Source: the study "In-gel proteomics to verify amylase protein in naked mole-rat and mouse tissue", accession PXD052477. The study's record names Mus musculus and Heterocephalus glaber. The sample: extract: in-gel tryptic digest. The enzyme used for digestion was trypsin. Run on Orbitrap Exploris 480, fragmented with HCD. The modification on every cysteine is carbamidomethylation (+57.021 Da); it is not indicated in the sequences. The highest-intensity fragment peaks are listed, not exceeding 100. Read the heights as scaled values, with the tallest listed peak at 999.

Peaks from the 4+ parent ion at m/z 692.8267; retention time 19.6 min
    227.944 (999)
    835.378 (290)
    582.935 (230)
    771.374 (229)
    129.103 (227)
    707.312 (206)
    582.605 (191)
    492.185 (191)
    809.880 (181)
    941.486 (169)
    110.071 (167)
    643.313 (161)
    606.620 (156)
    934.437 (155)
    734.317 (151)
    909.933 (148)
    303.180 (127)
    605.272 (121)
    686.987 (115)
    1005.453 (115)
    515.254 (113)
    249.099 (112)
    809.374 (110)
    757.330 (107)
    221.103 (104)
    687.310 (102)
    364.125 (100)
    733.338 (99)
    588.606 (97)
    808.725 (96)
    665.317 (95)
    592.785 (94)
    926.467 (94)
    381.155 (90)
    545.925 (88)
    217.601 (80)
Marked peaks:
- y2, 303.180
- y5, 707.312
- y6, 835.378
- y7, 934.437
- y14^2, 909.933
- b3, 381.155
- b13^3, 545.925
- b14^3, 588.606
- y5-64, 643.313
- y6-64, 771.374
- y8-64, 941.486
- b2-17, 249.099
- b3-17, 364.125
- b4-17, 492.185
- b5-17, 605.272
- b6-18, 733.338
- b6-17, 734.317
- b13-18^2, 809.374
- b13-17^2, 809.880
- immonium H, 110.071
Interpretation: QHDQLEAQKQEYHQAVQQM[Oxidation]EQR (strong, 90%)
Theoretical neutral mass: 2767.2732 Da | Explained intensity: 51% | Cleavages seen: 8 of 21 | Residues whose order the peaks leave open: Q1-D3, Q4-Q8, K9-H13, Q18-E20, Q21-R22